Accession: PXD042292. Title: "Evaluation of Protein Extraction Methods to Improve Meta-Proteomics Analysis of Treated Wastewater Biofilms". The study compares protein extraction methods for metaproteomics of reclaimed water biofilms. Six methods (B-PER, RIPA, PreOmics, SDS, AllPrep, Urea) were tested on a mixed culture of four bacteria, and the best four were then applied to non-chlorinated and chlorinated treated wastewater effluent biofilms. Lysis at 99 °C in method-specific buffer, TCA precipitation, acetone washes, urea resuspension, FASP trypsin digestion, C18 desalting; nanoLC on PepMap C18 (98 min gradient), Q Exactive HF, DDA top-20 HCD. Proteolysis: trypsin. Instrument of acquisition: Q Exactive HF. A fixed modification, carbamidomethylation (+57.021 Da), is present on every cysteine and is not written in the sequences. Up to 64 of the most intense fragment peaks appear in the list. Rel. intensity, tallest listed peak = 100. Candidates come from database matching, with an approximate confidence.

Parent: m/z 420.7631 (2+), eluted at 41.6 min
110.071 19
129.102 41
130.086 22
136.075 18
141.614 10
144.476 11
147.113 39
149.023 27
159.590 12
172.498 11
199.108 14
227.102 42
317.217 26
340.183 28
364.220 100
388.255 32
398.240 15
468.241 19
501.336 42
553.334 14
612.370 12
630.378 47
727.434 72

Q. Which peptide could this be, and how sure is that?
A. IPELAGIK - 0.99

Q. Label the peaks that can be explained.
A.
147.113: y1
317.217: y3
388.255: y4
501.336: y5
630.378: y6
727.434: y7
364.220: y7++
340.183: b3
129.102: y1-H2O
130.086: y1-NH3
612.370: y6-H2O
199.108: int. PE-CO
227.102: int. PE
468.241: int. PELAG

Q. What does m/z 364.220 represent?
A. What appears at m/z 364.220 is y7++, namely the last 7 residues (PELAGIK), charge 2+.